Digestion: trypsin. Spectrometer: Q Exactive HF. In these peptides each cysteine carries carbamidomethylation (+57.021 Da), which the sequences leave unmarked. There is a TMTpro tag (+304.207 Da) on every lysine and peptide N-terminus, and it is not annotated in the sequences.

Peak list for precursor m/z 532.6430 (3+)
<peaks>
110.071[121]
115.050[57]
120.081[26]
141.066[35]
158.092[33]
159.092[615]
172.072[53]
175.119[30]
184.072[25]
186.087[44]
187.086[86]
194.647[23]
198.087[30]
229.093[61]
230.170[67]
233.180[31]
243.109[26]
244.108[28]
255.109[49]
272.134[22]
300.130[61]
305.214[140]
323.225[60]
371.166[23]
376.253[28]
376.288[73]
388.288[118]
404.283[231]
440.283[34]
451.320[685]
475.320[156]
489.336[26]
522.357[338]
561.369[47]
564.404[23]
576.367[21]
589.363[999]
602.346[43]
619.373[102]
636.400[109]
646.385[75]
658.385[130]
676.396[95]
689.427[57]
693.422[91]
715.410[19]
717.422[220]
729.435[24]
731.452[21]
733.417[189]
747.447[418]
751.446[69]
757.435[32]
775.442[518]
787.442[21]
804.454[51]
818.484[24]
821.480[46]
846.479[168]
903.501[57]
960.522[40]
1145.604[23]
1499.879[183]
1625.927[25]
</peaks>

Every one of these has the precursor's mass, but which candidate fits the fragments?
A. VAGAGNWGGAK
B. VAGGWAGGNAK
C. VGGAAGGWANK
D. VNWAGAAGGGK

Answer: B (VAGGWAGGNAK). The b and y ions that match come to 7 for A, 13 for B, 7 for C and 7 for D.

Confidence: 0.99
Fragment annotation: 451.320 -> y(1) | 522.357 -> y(2) | 636.400 -> y(3) | 693.422 -> y(4) | 821.480 -> y(6) | 404.283 -> b(1) | 475.320 -> b(2) | 589.363 -> b(4) | 775.442 -> b(5) | 846.479 -> b(6) | 903.501 -> b(7) | 960.522 -> b(8) | 1145.604 -> b(10) | 619.373 -> y(3)-NH3 | 676.396 -> y(4)-NH3 | 733.417 -> y(5)-NH3 | 804.454 -> y(6)-NH3 | 757.435 -> b(5)-H2O | 376.288 -> a(1) | 561.369 -> a(4) | 747.447 -> a(5) | 818.484 -> a(6) | 115.050 -> internal GG | 158.092 -> internal NA-CO | 172.072 -> internal GN | 186.087 -> internal NA | 229.093 -> internal GGN | 243.109 -> internal GNA | 244.108 -> internal GW | 300.130 -> internal AGGN | 159.092 -> immonium W | 305.214 -> whole tag